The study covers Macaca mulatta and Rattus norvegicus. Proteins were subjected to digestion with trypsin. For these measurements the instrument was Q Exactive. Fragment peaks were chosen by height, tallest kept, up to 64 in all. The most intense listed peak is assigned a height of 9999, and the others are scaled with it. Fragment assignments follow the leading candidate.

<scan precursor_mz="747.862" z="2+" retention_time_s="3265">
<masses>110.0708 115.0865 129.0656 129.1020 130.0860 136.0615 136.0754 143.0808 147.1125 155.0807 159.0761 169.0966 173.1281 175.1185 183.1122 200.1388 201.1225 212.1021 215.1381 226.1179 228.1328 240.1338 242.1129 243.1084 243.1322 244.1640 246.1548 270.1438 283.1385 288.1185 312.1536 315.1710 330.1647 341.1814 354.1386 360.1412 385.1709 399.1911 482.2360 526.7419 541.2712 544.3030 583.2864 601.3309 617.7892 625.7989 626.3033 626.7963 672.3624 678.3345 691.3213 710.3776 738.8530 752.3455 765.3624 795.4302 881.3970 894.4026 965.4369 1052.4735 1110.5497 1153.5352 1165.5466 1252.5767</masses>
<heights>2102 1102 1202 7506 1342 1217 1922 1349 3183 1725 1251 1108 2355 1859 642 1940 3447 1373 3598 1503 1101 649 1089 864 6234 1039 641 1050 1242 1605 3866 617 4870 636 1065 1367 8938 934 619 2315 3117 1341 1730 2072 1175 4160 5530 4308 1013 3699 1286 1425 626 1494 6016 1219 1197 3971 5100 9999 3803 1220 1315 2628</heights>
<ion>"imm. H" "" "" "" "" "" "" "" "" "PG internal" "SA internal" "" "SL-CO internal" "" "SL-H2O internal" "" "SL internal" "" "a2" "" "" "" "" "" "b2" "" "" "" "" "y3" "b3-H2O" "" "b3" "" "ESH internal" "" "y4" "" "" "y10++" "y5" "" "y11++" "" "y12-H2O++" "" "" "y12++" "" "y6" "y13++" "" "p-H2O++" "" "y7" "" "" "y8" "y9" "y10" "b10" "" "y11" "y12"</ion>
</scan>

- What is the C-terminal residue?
  Residue: aspartate (D).

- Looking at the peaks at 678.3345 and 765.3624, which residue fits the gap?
  Here the gap is 87.0279, a match for serine (S) with its residue mass of 87.0320.

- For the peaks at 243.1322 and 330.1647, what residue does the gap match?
  The interval measures 87.0325 and matches serine (S), residue mass 87.0320.

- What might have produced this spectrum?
  LESLSAESHRPPGD (secure)

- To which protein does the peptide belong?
  Adenylyl cyclase-associated protein (CAP2, H9FNR6, Macaca mulatta), residues 18 to 31 (shared; other genes: 1).

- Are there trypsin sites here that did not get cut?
  None were missed.

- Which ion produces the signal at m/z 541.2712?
  The ion observed at m/z 541.2712 is y5. It represents the last 5 residues (RPPGD), charge 1+.